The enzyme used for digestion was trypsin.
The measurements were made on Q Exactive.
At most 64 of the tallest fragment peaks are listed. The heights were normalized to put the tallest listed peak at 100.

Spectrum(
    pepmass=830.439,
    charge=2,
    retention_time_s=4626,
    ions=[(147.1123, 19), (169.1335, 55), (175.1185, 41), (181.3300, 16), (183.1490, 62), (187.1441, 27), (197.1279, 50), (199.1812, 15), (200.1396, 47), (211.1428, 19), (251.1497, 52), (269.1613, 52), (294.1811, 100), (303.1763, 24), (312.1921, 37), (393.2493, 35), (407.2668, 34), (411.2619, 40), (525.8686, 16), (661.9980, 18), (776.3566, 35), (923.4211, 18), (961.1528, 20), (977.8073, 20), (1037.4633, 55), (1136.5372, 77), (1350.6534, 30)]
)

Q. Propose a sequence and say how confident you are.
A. VPITIVNFTNEEGAR, probability 99%

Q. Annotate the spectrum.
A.
- a2, 169.1335
- y1, 175.1185
- internal PI-CO, 183.1490
- b2, 197.1279
- internal PI, 211.1428
- internal PIT-H2O, 294.1811
- y3, 303.1763
- internal PIT, 312.1921
- b4-H2O, 393.2493
- b4, 411.2619
- y7, 776.3566
- y8, 923.4211
- y9, 1037.4633
- y10, 1136.5372
- y12, 1350.6534

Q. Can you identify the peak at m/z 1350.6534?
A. Ion: y12. m/z: 1350.6534. Corresponds to the last 12 residues (TIVNFTNEEGAR), charge 1+.

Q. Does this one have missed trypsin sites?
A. The peptide contains none.

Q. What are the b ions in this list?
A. b2 and b4.

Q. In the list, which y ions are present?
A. y1, y3, y7, y8, y9, y10 and y12.